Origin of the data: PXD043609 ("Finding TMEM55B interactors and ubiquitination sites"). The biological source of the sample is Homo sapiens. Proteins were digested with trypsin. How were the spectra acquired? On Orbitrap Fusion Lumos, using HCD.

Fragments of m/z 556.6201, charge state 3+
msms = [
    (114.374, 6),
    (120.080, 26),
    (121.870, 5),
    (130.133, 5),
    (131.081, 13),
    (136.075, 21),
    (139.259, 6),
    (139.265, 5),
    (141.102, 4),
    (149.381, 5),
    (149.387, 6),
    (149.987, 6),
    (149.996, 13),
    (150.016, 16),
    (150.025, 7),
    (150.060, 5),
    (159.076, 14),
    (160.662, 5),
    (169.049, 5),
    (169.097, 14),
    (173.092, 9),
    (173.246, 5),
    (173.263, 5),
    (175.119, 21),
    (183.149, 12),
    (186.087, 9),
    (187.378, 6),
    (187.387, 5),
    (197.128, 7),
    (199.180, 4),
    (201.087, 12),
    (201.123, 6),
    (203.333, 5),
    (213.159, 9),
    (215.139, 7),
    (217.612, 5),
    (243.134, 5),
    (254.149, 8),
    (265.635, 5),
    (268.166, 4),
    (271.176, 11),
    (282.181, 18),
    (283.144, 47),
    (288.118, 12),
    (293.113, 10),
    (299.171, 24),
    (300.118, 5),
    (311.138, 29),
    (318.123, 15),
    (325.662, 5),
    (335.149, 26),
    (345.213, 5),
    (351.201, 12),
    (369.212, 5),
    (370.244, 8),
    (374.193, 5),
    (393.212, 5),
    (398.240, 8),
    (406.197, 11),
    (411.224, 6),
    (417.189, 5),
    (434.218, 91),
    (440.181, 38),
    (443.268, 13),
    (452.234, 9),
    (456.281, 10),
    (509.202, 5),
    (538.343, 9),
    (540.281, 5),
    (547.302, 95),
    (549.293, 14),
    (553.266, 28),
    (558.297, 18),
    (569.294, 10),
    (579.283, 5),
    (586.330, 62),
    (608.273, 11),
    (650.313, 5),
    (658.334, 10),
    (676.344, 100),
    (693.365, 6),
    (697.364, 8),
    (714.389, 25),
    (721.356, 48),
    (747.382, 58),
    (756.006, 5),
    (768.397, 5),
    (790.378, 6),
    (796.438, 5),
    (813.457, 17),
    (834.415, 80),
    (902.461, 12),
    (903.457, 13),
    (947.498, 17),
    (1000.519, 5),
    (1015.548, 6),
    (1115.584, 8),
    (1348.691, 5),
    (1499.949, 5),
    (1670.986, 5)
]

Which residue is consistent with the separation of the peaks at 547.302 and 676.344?
gap=129.042; residue=glutamate (E); residue mass=129.043

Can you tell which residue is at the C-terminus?
The residue is arginine (R).

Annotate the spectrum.
676.344 = y5, 547.302 = y4, 434.218 = y3, 834.415 = y7, 747.382 = y6, 721.356 = b6, 283.144 = a2, 440.181 = b3, 311.138 = b2, 553.266 = b4, 120.080 = immonium F, 335.149 = y2, 175.119 = y1, 136.075 = immonium Y, 558.297 = y10(2+), 282.181 = int(LPA), 947.498 = y8, 318.123 = y2-NH3, 169.097 = int(PA), 159.076 = int(SA), 549.293 = y10-H2O(2+), 903.457 = b8-H2O, 131.081 = int(SA-CO), 288.118 = int(SAE), 201.087 = int(AE), 406.197 = int(YEL), 569.294 = int(PALSAE), 658.334 = y5-H2O, 293.113 = int(YE), 213.159 = int(IV), 173.092 = int(AE-CO), 1115.584 = y10, 215.139 = int(EL-CO), 411.224 = int(ELPA), 201.123 = int(LS), 693.365 = a6, 243.134 = int(EL), 1000.519 = y9-H2O, 417.189 = y3-NH3, 369.212 = int(PALS), 650.313 = b5, 217.612 = y3(2+), 374.193 = y6(2+), 141.102 = int(PA-CO)

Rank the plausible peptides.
{"FYELPALSAEIVC[+57.0215]R": 0.99}

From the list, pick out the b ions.
b2, b3, b4, b5 and b6.

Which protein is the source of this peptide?
E3 ubiquitin-protein ligase RNF213 (RNF213, Q63HN8), residues 864 to 877.